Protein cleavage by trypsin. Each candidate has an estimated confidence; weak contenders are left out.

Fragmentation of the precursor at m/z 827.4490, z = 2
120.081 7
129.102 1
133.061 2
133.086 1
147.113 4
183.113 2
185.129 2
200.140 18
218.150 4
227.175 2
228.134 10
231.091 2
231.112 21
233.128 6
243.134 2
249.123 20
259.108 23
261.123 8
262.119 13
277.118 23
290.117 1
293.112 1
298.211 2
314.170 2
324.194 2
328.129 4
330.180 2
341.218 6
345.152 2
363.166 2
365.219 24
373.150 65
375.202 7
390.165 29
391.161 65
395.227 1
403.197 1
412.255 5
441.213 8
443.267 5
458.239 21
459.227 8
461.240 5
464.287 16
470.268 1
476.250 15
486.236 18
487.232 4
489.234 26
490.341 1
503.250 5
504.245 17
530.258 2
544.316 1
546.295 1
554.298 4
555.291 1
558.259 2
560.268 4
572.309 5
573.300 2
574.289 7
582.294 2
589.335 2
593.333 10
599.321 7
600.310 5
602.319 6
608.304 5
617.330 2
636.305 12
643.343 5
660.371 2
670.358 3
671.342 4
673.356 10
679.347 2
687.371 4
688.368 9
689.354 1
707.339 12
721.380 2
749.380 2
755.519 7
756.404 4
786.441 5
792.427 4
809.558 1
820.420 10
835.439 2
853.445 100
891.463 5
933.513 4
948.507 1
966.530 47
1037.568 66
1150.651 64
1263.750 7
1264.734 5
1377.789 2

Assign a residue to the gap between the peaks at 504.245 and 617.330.
It works out to 113.085, which fits leucine or isoleucine (L/I) (residue mass 113.084).

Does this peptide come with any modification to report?
None to report.

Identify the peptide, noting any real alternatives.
{"EFNILALPYEVFAK": "99%"}

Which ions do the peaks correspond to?
120.081,imm F
129.102,y1-H2O
147.113,y1
185.129,int. LA
200.140,y2-H2O
218.150,y2
227.175,int. IL
228.134,int. NI
233.128,int. PY-CO
249.123,a2
259.108,b2-H2O
261.123,int. PY
262.119,int. FN
277.118,b2
293.112,int. YE
298.211,int. ILA
341.218,int. NIL
363.166,a3
365.219,y3
373.150,b3-H2O
375.202,int. FNI
390.165,int. PYE
391.161,b3
412.255,int. NILA
464.287,y4
476.250,a4
486.236,b4-H2O
489.234,int. PYEV
503.250,int. LPYE
504.245,b4
589.335,a5
593.333,y5
599.321,b5-H2O
617.330,b5
636.305,int. PYEVF
660.371,a6
670.358,b6-H2O
671.342,b6-NH3
688.368,b6
707.339,int. PYEVFA
835.439,y7-H2O
853.445,y7
966.530,y8
1037.568,y9
1150.651,y10
1377.789,y12

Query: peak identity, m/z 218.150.
The m/z 218.150 peak is y2, meaning the last 2 residues (AK), charge 1+.

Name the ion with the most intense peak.
m/z 853.445 is y7: the last 7 residues (PYEVFAK), charge 1+.

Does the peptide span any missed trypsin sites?
No.

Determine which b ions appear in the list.
b2, b3, b4, b5 and b6.